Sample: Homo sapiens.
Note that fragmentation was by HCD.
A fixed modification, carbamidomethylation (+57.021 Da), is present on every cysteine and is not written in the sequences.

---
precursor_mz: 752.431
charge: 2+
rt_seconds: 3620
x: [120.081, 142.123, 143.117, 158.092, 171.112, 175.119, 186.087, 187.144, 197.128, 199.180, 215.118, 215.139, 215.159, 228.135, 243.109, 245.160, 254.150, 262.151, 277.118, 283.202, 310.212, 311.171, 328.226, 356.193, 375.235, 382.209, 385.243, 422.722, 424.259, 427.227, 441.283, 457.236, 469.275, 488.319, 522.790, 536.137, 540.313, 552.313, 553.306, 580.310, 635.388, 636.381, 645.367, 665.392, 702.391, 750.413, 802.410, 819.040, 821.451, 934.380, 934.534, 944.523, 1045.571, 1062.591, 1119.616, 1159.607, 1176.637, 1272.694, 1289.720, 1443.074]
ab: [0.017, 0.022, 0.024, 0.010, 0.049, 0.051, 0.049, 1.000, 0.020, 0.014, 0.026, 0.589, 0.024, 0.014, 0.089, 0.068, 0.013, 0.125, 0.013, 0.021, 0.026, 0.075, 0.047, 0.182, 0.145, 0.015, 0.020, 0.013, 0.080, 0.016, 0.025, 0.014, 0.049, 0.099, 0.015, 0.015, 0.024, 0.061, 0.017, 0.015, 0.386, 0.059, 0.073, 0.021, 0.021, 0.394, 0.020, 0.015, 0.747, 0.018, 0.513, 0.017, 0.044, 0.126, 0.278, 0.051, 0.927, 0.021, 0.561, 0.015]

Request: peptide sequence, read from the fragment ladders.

Precursor record: m/z 752.431 | charge 2+ | neutral mass 1502.847 Da.

y series, reading in from the C-terminus, initial value water plus a proton (19.018):
y1 175.119: +156.101 = R
y2 262.151: +87.032 = S
y3 375.235: +113.084 = L/I
y4 488.319: +113.084 = L/I
y5 635.388: +147.069 = F
y6 750.413: +115.025 = D
y7 821.451: +71.038 = A
y8 934.534: +113.083 = L/I
y9 1062.591: +128.057 = Q
y10 1119.616: +57.025 = G
y11 1176.637: +57.021 = G
y12 1289.720: +113.083 = L/I
Going from the last y ion to the whole peptide (MH+): 214.13 = possibly L/I + T

The b ions, taken from the N-terminus, build up from a proton (1.007):
b2 215.139: +214.132 = possibly L/I + T
b3 328.226: +113.087 = L/I
b4 385.243: +57.017 = G

The steps fix <214.132>LGGQLADFLLSR, where a mass stands for residues that they leave open. L = Leu or Ile.

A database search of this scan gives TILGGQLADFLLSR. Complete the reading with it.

214.132 Da is TI, whose residues add up to 214.132.
Peptide mass: 1502.846 Da (calculated).

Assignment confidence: confident, 99%
Annotated peaks:
120.081 immonium F
143.117 int LG-CO
158.092 y1-NH3
171.112 int LG
175.119 y1
186.087 int GQ
187.144 a2
197.128 b2-H2O
215.139 b2
228.135 int LGG
243.109 int GGQ
262.151 y2
310.212 b3-H2O
328.226 b3
356.193 int LGGQ
375.235 y3
385.243 b4
424.259 b5-H2O
488.319 y4
522.790 y9-H2O^2
552.313 b6-H2O
580.310 y11-NH3^2
635.388 y5
645.367 y12^2
665.392 b7-H2O
750.413 y6
821.451 y7
934.534 y8
1045.571 y9-NH3
1062.591 y9
1119.616 y10
1159.607 y11-NH3
1176.637 y11
1272.694 y12-NH3
1289.720 y12